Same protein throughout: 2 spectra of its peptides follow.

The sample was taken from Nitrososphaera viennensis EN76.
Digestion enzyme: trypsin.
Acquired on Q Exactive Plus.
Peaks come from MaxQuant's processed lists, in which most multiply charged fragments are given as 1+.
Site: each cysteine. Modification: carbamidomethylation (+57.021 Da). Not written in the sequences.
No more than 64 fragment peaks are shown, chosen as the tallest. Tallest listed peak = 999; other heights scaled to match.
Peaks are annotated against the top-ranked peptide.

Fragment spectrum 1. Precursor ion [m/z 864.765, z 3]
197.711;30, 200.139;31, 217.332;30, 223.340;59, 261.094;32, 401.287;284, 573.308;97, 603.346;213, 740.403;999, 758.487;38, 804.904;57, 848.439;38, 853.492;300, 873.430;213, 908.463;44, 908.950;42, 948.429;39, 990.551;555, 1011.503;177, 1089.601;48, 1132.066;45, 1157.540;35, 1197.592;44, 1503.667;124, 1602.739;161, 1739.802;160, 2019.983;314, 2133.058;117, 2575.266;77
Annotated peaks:
* 401.287 = y3 +ILR
* 603.346 = y5 +SD
* 740.403 = y6 +H
* 853.492 = y7 +I
* 990.551 = y8 +H
* 1089.601 = y9 +V
* 908.463 = y16 2+
* 2019.983 = y18 +GF
* 2133.058 = y19 +L
* 200.139 = b2 +KA
* 573.308 = b5 +MEL
* 848.439 = b8 +GFA
* 1157.540 = b11 +HGD
* 1503.667 = b14 +TNM
* 1602.739 = b15 +V
* 1739.802 = b16 +H
Assignment: KAMELGFAHGDTNMVHIHSDILR (prob. 99%)

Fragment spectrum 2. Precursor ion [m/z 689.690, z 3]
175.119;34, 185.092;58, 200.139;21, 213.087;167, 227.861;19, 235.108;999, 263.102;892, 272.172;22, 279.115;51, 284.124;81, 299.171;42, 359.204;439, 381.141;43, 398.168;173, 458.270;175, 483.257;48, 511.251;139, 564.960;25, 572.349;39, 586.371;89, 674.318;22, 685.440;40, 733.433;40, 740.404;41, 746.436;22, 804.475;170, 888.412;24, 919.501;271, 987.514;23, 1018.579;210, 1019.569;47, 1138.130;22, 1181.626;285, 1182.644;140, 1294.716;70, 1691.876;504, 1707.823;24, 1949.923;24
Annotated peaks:
* 175.119 = y1 +R
* 359.204 = y3 +PS
* 458.270 = y4 +V
* 586.371 = y5 +K
* 733.433 = y6 +F
* 804.475 = y7 +A
* 919.501 = y8 +D
* 1018.579 = y9 +V
* 1181.626 = y10 +Y
* 1294.716 = y11 +L
* 740.404 = y13 2+ +AN
* 1691.876 = y15 +PD
* 263.102 = b2 +DF
* 235.108 = a2
* 185.092 = internal-PS
* 213.087 = internal-PD
* 284.124 = internal-PDA
* 299.171 = internal-ANL
* 398.168 = internal-PDAN
* 511.251 = internal-PDANL
* 674.318 = internal-PDANLY
Assignment: DFIPDANLYVDAFKVPSR (prob. 99%)

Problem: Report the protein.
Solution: Putative glyceraldehyde-3-phosphate dehydrogenase, phosphorylating (gap, A0A060HNE8).

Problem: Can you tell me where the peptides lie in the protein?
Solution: DFIPDANLYVDAFKVPSR (234-251), KAMELGFAHGDTNMVHIHSDILR (297-319).

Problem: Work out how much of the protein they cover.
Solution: They account for 41 of the protein's 379 residues (11%).